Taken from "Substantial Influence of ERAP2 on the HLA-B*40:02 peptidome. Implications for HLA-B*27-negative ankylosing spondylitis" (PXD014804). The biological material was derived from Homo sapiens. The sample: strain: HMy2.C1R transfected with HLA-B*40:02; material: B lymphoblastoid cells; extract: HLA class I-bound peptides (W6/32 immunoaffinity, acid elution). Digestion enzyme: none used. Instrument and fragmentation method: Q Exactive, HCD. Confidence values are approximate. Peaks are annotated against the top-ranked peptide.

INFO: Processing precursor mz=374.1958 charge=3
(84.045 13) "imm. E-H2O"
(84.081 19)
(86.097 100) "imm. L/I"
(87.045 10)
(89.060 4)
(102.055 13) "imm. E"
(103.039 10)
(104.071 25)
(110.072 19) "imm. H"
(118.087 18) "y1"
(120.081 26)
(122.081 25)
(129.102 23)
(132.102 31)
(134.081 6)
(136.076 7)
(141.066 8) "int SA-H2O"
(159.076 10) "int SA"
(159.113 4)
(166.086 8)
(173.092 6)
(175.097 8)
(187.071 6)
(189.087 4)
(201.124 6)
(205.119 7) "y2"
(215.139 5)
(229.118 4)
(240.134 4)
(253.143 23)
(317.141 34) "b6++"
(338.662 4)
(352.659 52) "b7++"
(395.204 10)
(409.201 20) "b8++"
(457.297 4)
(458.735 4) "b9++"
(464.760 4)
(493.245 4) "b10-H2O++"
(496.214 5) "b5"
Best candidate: HESAAHAIVSV (0.99)
Mods: none
Chemical formula: C48H77N15O16
Error: -1.5 ppm
Share of listed intensity explained: 52%
Bonds covered: 6 of 10
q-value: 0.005
Neutral mass: 1119.566 Da
Order not fixed by the main ion series: H1-A5